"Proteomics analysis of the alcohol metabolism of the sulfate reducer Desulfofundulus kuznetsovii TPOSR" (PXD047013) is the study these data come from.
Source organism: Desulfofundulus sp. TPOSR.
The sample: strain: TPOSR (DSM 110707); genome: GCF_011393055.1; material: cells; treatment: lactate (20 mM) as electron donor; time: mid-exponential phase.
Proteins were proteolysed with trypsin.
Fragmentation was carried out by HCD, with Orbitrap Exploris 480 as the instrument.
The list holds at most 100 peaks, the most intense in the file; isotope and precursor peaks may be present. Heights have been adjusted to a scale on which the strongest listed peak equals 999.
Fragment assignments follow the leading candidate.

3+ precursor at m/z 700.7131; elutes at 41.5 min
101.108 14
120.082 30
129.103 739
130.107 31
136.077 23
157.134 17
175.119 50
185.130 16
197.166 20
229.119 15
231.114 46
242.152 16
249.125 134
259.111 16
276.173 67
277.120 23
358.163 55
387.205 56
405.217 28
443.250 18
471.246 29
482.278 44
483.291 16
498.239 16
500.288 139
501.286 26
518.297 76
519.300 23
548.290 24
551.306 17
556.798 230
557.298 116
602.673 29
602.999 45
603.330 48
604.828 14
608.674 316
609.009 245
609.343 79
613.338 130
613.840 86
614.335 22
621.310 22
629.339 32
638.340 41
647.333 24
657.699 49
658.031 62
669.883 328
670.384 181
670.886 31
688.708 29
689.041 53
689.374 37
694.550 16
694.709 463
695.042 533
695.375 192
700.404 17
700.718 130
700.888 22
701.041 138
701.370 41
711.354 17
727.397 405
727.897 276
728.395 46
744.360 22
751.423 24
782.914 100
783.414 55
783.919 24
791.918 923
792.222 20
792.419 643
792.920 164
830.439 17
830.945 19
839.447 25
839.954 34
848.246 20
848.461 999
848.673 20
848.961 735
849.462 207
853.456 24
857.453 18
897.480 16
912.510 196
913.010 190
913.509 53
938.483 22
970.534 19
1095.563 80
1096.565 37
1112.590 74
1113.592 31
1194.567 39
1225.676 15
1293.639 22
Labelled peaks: [(175.119, "y1+"), (551.306, "y4+"), (638.340, "y5+"), (751.423, "y6+"), (1112.590, "y9+"), (556.798, "y9++"), (1225.676, "y10+"), (613.338, "y10++"), (669.883, "y11++"), (727.397, "y12++"), (791.918, "y13++"), (848.461, "y14++"), (912.510, "y15++"), (608.674, "y15+++"), (657.699, "y16+++"), (277.120, "b2+"), (405.217, "b3+"), (518.297, "b4+"), (621.310, "y5-NH3+"), (1095.563, "y9-NH3+"), (548.290, "y9-NH3++"), (604.828, "y10-NH3++"), (782.914, "y13-H2O++"), (839.447, "y14-H2O++"), (839.954, "y14-NH3++"), (259.111, "b2-H2O+"), (387.205, "b3-H2O+"), (500.288, "b4-H2O+"), (629.339, "b5-H2O+"), (744.360, "b6-H2O+"), (857.453, "b7-H2O+"), (970.534, "b8-H2O+"), (249.125, "a2+"), (694.709, "prec-H2O+++"), (229.119, "DI internal"), (276.173, "FK internal"), (358.163, "LED internal"), (471.246, "LEDI internal"), (101.108, "imm. K"), (120.082, "imm. F"), (136.077, "imm. Y"), (519.300, "b4+ iso1"), (557.298, "y9++ iso1"), (609.009, "y15+++ iso1"), (609.343, "y15+++ iso2"), (613.840, "y10++ iso1"), (658.031, "y16+++ iso1"), (670.384, "y11++ iso1"), (670.886, "y11++ iso2"), (695.042, "prec-H2O+++ iso1"), (695.375, "prec-H2O+++ iso2"), (727.897, "y12++ iso1"), (728.395, "y12++ iso2"), (783.414, "y13-H2O++ iso1"), (783.919, "y13-H2O++ iso2"), (792.419, "y13++ iso1"), (792.920, "y13++ iso2"), (848.961, "y14++ iso1"), (849.462, "y14++ iso2"), (913.010, "y15++ iso1"), (913.509, "y15++ iso2"), (1096.565, "y9-NH3+ iso1"), (1113.592, "y9+ iso1")]
Suggested sequence: EFKLEDILPTYLSYGRR
Estimated confidence: near certain, 99%
Modifications: none
Chemical formula: C97H150N24O28
Explained intensity: 83%
Backbone bonds with an ion: 12 of 16
Residues whose order the peaks leave open: P9-Y11, Y14-R16